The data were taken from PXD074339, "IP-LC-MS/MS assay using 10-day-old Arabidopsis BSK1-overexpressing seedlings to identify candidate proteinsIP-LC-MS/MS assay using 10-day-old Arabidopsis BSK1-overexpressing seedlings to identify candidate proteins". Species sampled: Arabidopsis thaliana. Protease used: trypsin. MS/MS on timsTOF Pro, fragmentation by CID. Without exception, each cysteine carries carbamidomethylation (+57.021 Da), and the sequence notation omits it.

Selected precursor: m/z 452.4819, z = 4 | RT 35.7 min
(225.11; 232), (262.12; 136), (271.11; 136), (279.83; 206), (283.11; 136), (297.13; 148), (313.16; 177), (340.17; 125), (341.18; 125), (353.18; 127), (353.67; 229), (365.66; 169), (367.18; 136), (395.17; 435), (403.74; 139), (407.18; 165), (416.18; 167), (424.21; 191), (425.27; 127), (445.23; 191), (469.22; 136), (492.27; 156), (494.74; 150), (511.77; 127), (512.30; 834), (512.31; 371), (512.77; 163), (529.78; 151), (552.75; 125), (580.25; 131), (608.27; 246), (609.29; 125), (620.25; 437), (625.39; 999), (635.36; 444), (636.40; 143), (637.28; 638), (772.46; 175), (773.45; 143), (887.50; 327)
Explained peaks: 625.39: y5, 512.30: y4, 637.28: b7, 620.25: b7-NH3, 395.17: b4, 772.46: y6, 367.18: a4, 580.25: b6, 425.27: y3
Ranking: {"GAHEGQGLGNNFLSHIR": "90%"}
Elemental formula: C77H119N27O24; Error: +3.5 ppm; Matched intensity: 41%; Protein: Obg-like ATPase 1 (YchF1, Q9SA73); Measured neutral mass: 1805.898 Da